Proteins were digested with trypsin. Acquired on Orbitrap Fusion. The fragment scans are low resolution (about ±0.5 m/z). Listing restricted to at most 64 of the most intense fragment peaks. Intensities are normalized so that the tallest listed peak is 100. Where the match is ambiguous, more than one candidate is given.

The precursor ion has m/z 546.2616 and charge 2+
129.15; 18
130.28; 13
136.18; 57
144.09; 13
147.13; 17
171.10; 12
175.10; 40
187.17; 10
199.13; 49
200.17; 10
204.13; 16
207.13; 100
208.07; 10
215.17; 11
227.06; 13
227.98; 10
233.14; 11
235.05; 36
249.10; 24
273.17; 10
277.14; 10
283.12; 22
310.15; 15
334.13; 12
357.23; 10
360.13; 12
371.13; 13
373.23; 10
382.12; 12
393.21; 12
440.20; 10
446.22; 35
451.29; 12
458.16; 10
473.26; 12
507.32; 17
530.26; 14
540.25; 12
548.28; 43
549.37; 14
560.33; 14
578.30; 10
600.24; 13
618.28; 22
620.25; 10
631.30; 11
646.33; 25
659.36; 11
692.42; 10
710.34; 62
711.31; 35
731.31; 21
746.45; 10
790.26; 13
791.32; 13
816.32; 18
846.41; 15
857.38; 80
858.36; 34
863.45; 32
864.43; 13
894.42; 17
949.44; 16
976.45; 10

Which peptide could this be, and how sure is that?
SFFYTGVDR
Est. probability: 95%

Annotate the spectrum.
  175.10 y1
  446.22 y4
  710.34 y6
  857.38 y7
  235.05 b2
  382.12 b3
  646.33 b5
  530.26 y5-NH3
  207.13 a2
  618.28 a5
  136.18 Imm-Y
  711.31 y6 M+1
  858.36 y7 M+1

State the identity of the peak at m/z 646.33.
The peak at m/z 646.33 is the ion b5, which here means the first 5 residues (SFFYT), charge 1+.